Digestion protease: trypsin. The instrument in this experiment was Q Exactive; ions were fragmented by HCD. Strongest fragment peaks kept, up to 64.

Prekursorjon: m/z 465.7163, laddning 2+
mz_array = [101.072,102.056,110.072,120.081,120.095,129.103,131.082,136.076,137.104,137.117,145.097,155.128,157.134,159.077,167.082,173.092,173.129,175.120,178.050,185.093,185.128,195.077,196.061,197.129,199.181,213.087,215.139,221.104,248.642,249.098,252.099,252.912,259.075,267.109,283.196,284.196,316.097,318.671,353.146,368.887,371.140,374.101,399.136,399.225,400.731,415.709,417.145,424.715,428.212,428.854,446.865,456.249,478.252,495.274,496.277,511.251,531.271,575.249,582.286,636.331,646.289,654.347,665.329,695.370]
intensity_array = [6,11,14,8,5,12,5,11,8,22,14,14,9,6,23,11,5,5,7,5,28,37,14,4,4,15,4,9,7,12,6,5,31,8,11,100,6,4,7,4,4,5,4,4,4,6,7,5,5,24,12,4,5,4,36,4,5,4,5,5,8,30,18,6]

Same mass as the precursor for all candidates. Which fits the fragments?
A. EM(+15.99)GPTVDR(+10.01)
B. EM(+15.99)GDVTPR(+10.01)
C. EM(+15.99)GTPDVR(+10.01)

Answer: C

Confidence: 0.99
Ion assignments:
mz,ion
185.128,y1+
284.196,y2+
399.225,y3+
496.277,y4+
248.642,y4++
654.347,y6+
636.331,y6-H2O+
318.671,y6-H2O++
213.087,b2-CH4SO+
259.075,b2-H2O+
316.097,b3-H2O+
417.145,b4-H2O+
102.056,a1+